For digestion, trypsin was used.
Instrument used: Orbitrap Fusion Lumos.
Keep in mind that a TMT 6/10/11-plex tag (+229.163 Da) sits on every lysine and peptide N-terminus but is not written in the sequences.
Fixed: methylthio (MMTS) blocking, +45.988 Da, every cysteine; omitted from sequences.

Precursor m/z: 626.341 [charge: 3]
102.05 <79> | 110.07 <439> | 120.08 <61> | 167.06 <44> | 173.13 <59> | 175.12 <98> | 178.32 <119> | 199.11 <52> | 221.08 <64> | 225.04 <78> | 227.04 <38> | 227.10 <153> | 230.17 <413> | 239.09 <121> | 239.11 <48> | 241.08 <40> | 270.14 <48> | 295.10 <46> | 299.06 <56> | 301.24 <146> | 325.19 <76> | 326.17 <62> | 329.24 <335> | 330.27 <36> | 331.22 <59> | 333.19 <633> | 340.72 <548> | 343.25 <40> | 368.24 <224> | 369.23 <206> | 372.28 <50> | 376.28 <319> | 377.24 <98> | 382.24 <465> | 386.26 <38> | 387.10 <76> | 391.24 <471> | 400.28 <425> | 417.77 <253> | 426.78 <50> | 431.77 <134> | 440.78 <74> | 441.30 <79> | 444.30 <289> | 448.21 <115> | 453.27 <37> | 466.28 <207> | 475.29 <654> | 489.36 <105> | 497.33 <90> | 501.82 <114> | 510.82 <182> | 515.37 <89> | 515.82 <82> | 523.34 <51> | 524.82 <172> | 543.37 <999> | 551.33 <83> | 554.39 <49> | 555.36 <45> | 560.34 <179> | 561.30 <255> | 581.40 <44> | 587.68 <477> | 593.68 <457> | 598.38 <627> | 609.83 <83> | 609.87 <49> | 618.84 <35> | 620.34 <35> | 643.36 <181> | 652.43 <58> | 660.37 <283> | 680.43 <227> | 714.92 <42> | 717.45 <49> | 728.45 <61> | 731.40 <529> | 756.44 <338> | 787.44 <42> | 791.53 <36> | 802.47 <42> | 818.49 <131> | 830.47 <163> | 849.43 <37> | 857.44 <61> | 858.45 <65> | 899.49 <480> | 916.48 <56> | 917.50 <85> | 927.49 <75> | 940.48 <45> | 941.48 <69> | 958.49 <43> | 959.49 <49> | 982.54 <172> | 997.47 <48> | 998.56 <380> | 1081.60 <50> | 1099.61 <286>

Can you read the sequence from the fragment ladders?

Precursor record: m/z 626.341 | charge 3+ | neutral mass 1876.001 Da.

For the y series, read from the C-terminus and start from water plus a proton (19.018):
y1 175.12: +156.10 = R
y3 333.19: +158.07 = possibly A + S, or G + T (order not shown)
y4 448.21: +115.02 = D
y5 561.30: +113.09 = L/I
y6 660.37: +99.07 = V
y7 731.40: +71.03 = A
y8 830.47: +99.07 = V
y9 997.47: +167.00 = S(+79.97)
Between the last y ion and the whole peptide (MH+): 879.54 = a gap, not read here

Start at 1.007 (a proton) and follow the b series from the N-terminus:
b1 331.22: +330.21 = T with the terminal +229.16
b2 444.30: +113.08 = L/I
b3 543.37: +99.07 = V
b4 680.43: +137.06 = H

The complement of y 997.47 lies 200.12 from b 680.43: possibly L/I + S, or T + V (order not shown)

From these steps alone: TLVH[200.12]S[Phospho]VAVLD[158.07]R. Any L could be I.

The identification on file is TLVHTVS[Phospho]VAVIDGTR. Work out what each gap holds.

- TV: calculated 200.116, observed 200.12
- GT: calculated 158.069, observed 158.07
Its calculated mass is 1876.002 Da, and the precursor gives 1876.001.

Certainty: almost certain, 98%
Matched peaks: 175.12: y1 | 333.19: y3 | 448.21: y4 | 561.30: y5 | 660.37: y6 | 731.40: y7 | 830.47: y8 | 997.47: y9 | 331.22: b1 | 444.30: b2 | 543.37: b3 | 680.43: b4 | 340.72: b4^2+ | 391.24: b5^2+ | 440.78: b6^2+ | 899.49: y9-H3PO4 | 998.56: y10-H3PO4 | 1099.61: y11-H3PO4 | 618.84: y12-H3PO4^2+ | 382.24: b5-H2O^2+ | 431.77: b6-H2O^2+ | 475.29: b7-H3PO4^2+ | 524.82: b8-H3PO4^2+ | 560.34: b9-H3PO4^2+ | 609.87: b10-H3PO4^2+ | 515.37: a3 | 652.43: a4 | 593.68: parent-H3PO4^3+ | 620.34: parent-H2O^3+ | 239.11: internal HT | 110.07: imm. H | 230.17: cleaved tag